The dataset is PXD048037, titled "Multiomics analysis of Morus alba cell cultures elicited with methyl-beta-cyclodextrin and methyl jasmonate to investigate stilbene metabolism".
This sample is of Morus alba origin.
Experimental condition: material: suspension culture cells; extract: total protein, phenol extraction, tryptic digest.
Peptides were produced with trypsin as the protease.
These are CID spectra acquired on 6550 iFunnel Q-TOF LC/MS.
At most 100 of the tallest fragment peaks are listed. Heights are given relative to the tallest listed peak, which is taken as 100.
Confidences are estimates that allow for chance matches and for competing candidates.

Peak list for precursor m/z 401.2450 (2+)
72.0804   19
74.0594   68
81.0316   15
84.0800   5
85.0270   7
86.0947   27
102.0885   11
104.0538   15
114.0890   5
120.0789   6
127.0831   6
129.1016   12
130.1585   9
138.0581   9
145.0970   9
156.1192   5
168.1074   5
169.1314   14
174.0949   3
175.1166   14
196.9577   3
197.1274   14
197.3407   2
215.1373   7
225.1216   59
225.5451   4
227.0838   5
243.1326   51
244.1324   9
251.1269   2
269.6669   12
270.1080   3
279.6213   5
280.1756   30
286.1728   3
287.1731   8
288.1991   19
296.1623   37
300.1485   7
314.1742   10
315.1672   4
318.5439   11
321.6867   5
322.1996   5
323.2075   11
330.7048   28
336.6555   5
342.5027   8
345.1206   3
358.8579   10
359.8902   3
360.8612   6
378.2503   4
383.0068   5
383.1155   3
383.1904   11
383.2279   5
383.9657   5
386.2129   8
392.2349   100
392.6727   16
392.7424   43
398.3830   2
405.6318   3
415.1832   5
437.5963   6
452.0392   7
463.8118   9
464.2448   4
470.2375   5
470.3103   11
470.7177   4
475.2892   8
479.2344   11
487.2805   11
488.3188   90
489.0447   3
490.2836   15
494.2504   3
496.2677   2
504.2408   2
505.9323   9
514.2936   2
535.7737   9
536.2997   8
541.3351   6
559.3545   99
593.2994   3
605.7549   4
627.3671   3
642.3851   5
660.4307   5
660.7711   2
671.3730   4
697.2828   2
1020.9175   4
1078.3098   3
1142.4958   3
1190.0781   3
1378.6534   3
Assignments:
175.1166 y1 +R
288.1991 y2 +L
488.3188 y4 +SL
559.3545 y5 +A
330.7048 y6^2 +T
243.1326 b2 +[Formyl]-IT
314.1742 b3 +A
514.2936 b5 +SL
627.3671 b6 +L
470.3103 y4-18
541.3351 y5-18
642.3851 y6-18
225.1216 b2-18
296.1623 b3-18
383.1904 b4-18
496.2677 b5-18
215.1373 a2
286.1728 a3
392.2349 parent-18^2
74.0594 immonium T
86.0947 immonium L/I
Matches:
1) [Formyl]-ITASLLR (0.80)
2) another sequence or form (0.20)
Observed mass: 800.475 Da